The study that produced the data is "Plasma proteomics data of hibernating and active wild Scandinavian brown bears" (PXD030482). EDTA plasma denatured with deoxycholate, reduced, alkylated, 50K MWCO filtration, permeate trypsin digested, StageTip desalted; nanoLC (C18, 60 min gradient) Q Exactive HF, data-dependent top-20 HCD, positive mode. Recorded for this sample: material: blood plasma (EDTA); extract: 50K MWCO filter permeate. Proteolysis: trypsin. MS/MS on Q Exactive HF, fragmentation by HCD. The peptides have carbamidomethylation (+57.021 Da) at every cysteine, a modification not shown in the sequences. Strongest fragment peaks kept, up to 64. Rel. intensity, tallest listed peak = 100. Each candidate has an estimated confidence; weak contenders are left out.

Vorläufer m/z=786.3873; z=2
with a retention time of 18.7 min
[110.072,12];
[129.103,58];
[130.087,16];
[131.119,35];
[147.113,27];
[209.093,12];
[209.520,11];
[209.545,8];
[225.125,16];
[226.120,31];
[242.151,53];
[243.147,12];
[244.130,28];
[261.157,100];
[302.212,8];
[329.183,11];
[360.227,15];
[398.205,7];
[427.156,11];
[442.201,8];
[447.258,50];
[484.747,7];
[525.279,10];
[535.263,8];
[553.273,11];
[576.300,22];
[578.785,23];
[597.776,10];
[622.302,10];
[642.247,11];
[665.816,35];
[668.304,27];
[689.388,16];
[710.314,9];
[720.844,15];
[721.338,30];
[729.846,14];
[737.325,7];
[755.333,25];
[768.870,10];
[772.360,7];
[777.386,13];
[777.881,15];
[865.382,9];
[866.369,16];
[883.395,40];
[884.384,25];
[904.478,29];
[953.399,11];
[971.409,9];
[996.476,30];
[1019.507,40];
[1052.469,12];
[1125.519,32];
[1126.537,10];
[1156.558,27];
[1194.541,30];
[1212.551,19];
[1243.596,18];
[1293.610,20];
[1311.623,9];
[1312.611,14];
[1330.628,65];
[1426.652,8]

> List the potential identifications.
1. IQSSHDSQLESVNK [firm, 99%]

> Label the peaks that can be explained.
[(261.157, "y2"), (1330.628, "y12"), (129.103, "y1-H2O"), (242.151, "b2"), (447.258, "y4"), (1019.507, "y9"), (883.395, "b8"), (665.816, "y12++"), (1125.519, "b10"), (721.338, "y13-NH3++"), (996.476, "b9"), (1194.541, "b11-H2O"), (904.478, "y8"), (244.130, "y2-NH3"), (147.113, "y1"), (1156.558, "y10"), (668.304, "b6"), (755.333, "b7"), (578.785, "y10++"), (576.300, "y5"), (1293.610, "b12-H2O"), (1212.551, "b11"), (1243.596, "y11"), (225.125, "b2-NH3"), (689.388, "y6"), (866.369, "b8-NH3"), (130.087, "y1-NH3"), (777.881, "precursor-NH3++"), (360.227, "y3"), (720.844, "y13-H2O++"), (729.846, "y13++"), (1312.611, "y12-H2O"), (777.386, "precursor-H2O++"), (110.072, "imm(H)"), (243.147, "y2-H2O"), (553.273, "b5"), (329.183, "b3"), (427.156, "SSHD internal"), (525.279, "a5"), (622.302, "y11++"), (597.776, "b11-H2O++"), (1311.623, "b12"), (865.382, "b8-H2O"), (442.201, "b8++"), (535.263, "b5-H2O"), (737.325, "b7-H2O"), (398.205, "b4-H2O")]

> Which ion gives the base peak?
m/z: 261.157 | Ion: y2 | Description: the last 2 residues (NK), charge 1+

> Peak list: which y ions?
y1, y2, y3, y4, y5, y6, y8, y9, y10, y11, y12 and y13.